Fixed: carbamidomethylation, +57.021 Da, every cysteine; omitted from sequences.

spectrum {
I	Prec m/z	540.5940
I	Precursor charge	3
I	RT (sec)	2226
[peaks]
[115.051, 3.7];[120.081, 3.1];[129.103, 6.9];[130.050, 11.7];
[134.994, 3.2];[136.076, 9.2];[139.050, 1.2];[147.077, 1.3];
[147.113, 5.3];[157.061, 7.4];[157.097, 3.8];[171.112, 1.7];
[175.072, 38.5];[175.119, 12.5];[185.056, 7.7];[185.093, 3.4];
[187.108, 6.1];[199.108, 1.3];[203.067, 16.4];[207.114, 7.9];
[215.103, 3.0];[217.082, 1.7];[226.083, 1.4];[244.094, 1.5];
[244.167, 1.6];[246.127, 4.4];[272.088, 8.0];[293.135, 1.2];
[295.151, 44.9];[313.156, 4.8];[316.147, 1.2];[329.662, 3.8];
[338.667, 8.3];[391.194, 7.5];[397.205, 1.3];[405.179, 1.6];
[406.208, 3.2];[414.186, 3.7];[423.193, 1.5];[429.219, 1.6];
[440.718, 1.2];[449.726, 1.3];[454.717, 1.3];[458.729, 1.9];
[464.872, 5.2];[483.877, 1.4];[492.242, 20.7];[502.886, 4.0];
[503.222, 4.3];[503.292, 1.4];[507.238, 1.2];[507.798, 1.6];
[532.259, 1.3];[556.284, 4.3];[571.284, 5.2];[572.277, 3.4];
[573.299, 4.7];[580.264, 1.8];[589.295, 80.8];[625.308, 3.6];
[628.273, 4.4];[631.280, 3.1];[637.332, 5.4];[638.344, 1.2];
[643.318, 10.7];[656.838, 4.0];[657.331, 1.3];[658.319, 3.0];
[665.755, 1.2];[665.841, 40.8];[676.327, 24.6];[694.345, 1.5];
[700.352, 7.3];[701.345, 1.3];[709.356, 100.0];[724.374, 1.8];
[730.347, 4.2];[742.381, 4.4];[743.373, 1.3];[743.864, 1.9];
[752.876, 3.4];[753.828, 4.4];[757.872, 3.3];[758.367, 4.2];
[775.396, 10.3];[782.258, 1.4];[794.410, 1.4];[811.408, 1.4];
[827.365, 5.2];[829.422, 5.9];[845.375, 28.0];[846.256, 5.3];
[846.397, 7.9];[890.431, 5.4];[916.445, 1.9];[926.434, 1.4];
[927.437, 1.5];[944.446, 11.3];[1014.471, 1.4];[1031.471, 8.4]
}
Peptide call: DSSGQRVDVSPTSQ(deam)R (near certain, 98%)
Monoisotopic mass: 1618.7547 Da | Matched intensity: 76% | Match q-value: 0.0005 | Protein match: Aconitate hydratase, mitochondrial (Aco2, Q99KI0) | Residues: 550-564 | Order taken from the database: S13-Q14
Peak assignments: 709.356 -> y13²⁺ | 589.295 -> y5 | 295.151 -> y5²⁺ | 665.841 -> y12²⁺ | 175.072 -> a2 | 845.375 -> b8 | 676.327 -> y6 | 492.242 -> y4 | 203.067 -> b2 | 175.119 -> y1 | 944.446 -> b9 | 775.396 -> y7 | 1031.471 -> b10 | 338.667 -> y6²⁺ | 272.088 -> b3-H2O | 185.056 -> b2-H2O | 391.194 -> y3 | 700.352 -> y13-H2O²⁺ | 187.108 -> int(VS) | 637.332 -> y11²⁺ | 890.431 -> y8 | 827.365 -> b8-H2O | 571.284 -> y5-H2O | 573.299 -> y10²⁺ | 758.367 -> y7-NH3 | 730.347 -> b7 | 656.838 -> y12-H2O²⁺ | 157.097 -> int(SP-CO) | 329.662 -> y6-H2O²⁺ | 414.186 -> b8-H2O²⁺ | 752.876 -> y14²⁺ | 185.093 -> int(SP) | 631.280 -> b6 | 658.319 -> y6-H2O | 215.103 -> int(VD) | 916.445 -> a9 | 743.864 -> y14-H2O²⁺ | 217.082 -> int(SQ(deam)) | 171.112 -> int(PT-CO) | 429.219 -> int(SGQR) | 423.193 -> b8²⁺ | 927.437 -> b9-H2O M+1 | 926.434 -> b9-H2O | 199.108 -> int(PT) | 657.331 -> y12-NH3²⁺ | 507.238 -> b10-H2O²⁺ | 316.147 -> b6²⁺

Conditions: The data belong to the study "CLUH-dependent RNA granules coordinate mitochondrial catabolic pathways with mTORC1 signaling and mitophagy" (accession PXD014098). Taxonomy: Mus musculus. Sample details: material: primary hepatocytes; genotype: liver-specific Cluh knockout. Enzymatic digestion was performed using trypsin. Instrument: Q Exactive, HCD.